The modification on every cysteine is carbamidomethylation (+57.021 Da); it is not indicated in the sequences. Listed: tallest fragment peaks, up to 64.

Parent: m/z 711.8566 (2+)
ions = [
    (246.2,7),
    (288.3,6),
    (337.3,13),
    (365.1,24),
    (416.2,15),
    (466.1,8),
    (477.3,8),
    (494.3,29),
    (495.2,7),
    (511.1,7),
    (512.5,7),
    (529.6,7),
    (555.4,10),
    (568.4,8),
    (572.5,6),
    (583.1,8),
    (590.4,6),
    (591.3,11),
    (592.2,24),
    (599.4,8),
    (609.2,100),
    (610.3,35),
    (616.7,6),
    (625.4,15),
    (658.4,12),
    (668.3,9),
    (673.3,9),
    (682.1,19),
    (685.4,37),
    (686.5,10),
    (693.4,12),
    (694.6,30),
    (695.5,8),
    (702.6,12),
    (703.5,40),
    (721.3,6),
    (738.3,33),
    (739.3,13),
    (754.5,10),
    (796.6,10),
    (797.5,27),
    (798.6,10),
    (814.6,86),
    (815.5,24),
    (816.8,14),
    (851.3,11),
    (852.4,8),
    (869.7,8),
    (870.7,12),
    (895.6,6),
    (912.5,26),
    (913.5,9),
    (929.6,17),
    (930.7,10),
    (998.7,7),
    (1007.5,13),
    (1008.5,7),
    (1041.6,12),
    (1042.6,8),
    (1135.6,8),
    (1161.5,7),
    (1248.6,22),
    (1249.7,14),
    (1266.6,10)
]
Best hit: [+42.0106]-ANHEDEIRQLR, very high
Formula: C58H95N21O21; Calculated mass: 1421.7011 Da; Error: -1.8 ppm; Bond coverage: 8 of 10; Stretches of unproven order: A1-H3
Annotation:
- 288.3: y2
- 337.3: a3
- 365.1: b3
- 416.2: y3
- 477.3: b4-NH3
- 494.3: b4
- 495.2: b4 isotope
- 568.4: b9 2+
- 572.5: y4
- 591.3: b5-H2O
- 592.2: b5-NH3
- 609.2: b5
- 610.3: b5 isotope
- 685.4: y5
- 686.5: y5 isotope
- 721.3: b6-NH3
- 738.3: b6
- 739.3: b6 isotope
- 814.6: y6
- 815.5: y6 isotope
- 851.3: b7
- 852.4: b7 isotope
- 912.5: y7-NH3
- 913.5: y7-NH3 isotope
- 929.6: y7
- 930.7: y7 isotope
- 1007.5: b8
- 1008.5: b8 isotope
- 1041.6: y8-NH3
- 1042.6: y8-NH3 isotope
- 1135.6: b9
- 1248.6: b10
- 1249.7: b10 isotope

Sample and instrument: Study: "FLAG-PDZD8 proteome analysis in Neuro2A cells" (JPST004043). This one is from Mus musculus. Recorded for this sample: strain: Neuro2A; material: anti-FLAG immunoprecipitate from whole cell extract; extract: anti-FLAG affinity purification, SDS-PAGE. Proteolysis: trypsin. The instrument used was LTQ Orbitrap. Fragment tolerance: 0.5 m/z.